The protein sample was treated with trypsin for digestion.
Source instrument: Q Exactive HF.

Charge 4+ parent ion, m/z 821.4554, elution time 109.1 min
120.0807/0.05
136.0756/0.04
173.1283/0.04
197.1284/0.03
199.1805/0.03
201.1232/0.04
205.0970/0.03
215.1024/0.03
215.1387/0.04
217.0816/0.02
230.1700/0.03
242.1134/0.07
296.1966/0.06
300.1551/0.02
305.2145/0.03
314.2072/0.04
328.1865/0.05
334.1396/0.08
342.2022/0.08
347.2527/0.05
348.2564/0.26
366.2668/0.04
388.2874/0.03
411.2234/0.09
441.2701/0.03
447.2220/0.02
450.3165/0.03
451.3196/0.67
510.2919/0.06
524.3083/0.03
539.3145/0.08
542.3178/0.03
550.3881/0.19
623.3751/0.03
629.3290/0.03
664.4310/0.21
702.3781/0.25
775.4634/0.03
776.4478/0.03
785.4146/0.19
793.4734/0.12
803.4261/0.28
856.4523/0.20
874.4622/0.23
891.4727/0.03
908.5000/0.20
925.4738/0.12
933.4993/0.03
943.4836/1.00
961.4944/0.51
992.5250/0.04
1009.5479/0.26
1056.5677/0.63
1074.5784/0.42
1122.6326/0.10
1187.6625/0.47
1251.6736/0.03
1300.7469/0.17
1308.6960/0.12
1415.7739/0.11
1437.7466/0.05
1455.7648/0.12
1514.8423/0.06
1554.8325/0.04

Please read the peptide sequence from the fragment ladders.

The precursor's neutral mass is 3281.792 Da, given m/z 821.4554 and charge 4+.

The y-ion series, read from the C-terminus, with a start of 19.018 (water plus a proton):
y1 451.3196: +432.3018 = K(+304.21)
y2 550.3881: +99.0685 = V
y3 664.4310: +114.0429 = N
y4 793.4734: +129.0424 = E
y5 908.5000: +115.0266 = D
y6 1009.5479: +101.0479 = T
y7 1122.6326: +113.0847 = L/I
y8 1251.6736: +129.0410 = E
y9 1308.6960: +57.0224 = G
y10 1455.7648: +147.0688 = F
y11 1554.8325: +99.0677 = V
How far from the last y ion to MH+? 1727.97 = a stretch that the mass alone does not identify

b ladder, read from the N-terminal end, beginning with a proton (1.007):
b2 539.3145: +538.3072 = a gap consistent with A + Y, or F + S, or H + P, after taking off the terminal +304.21
b3 702.3781: +163.0636 = Y
b4 803.4261: +101.0480 = T
b5 874.4622: +71.0361 = A
b6 961.4944: +87.0322 = S
b7 1074.5784: +113.0840 = L/I
b8 1187.6625: +113.0841 = L/I
b9 1300.7469: +113.0844 = L/I
b10 1415.7739: +115.0270 = D
b11 1514.8423: +99.0684 = V

b 1514.8423 plus y 1554.8325 differs from the neutral mass plus two protons by 214.13 = a gap consistent with L/I + T

Putting the steps together: <538.3072>YTASLLLDV<214.13>VFGELTDENVK(+304.21). This is not a full sequence. Read L as L or I.

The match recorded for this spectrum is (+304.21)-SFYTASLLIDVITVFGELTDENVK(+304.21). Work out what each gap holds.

- (+304.21)-SF: calculated 538.308, observed 538.3072
- IT: calculated 214.132, observed 214.13
The peptide's calculated mass is 3281.793 Da.

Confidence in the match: very strong, 99%
Annotation: immonium F 120.0807 | immonium Y 136.0756 | SL-CO internal 173.1283 | IT-H2O internal 197.1284 | SL internal 201.1232 | FG internal 205.0970 | DV internal 215.1024 | IT internal 215.1387 | TD internal 217.0816 | SLL-H2O internal 296.1966 | GEL internal 300.1551 | whole tag 305.2145 | SLL internal 314.2072 | IDV internal 328.1865 | FGE internal 334.1396 | LID internal 342.2022 | LIDV internal 441.2701 | FGEL internal 447.2220 | y1 451.3196 | b2 539.3145 | y2 550.3881 | y3 664.4310 | b3 702.3781 | y4-H2O 775.4634 | y4-NH3 776.4478 | b4-H2O 785.4146 | y4 793.4734 | b4 803.4261 | b5-H2O 856.4523 | b5 874.4622 | y5-NH3 891.4727 | y5 908.5000 | a6 933.4993 | b6-H2O 943.4836 | b6 961.4944 | y6-NH3 992.5250 | y6 1009.5479 | b7-H2O 1056.5677 | b7 1074.5784 | y7 1122.6326 | b8 1187.6625 | y8 1251.6736 | b9 1300.7469 | y9 1308.6960 | b10 1415.7739 | y10-H2O 1437.7466 | y10 1455.7648 | b11 1514.8423 | y11 1554.8325